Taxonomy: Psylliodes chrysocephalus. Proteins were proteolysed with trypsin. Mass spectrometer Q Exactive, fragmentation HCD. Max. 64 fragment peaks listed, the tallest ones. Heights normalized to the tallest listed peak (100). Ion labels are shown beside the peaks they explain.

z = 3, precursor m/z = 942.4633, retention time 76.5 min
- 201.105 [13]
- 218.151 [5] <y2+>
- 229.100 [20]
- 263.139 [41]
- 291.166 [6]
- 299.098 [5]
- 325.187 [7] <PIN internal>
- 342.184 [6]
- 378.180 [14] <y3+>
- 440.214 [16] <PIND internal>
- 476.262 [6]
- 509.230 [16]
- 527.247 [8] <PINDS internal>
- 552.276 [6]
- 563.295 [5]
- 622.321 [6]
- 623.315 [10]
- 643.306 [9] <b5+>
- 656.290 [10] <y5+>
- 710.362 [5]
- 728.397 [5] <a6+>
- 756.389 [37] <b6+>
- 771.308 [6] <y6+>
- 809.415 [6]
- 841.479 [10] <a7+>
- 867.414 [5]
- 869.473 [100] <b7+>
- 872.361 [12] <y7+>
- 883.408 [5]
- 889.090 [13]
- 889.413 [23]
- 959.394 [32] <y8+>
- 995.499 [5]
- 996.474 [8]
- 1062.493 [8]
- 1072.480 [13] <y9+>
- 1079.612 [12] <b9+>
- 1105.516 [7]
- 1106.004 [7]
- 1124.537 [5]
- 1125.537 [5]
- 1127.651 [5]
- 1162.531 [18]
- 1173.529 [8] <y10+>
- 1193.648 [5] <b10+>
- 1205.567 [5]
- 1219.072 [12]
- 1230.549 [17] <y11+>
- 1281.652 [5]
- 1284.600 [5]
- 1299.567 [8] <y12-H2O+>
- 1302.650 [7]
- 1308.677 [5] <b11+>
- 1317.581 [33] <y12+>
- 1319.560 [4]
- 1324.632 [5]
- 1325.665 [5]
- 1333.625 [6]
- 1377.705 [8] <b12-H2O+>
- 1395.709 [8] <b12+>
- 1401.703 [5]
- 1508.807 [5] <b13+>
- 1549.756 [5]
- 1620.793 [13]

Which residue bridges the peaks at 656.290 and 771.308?
The interval measures 115.018 and matches aspartate (D), residue mass 115.027.

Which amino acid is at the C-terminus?
Lysine [K].

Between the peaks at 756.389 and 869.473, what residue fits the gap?
gap=113.084; residue=leucine or isoleucine (L/I); residue mass=113.084

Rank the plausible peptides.
RDEELILPINDSISGTLSTDFMC[Carbamidomethyl]AK
Reliability: 99%
Could also be: n/a

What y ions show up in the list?
y2, y3, y5, y6, y7, y8, y9, y10, y11 and y12.

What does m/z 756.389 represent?
The identity of the m/z 756.389 peak is b6+: the first 6 residues (RDEELI), charge 1+.

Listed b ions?
b5, b6, b7, b9, b10, b11, b12 and b13.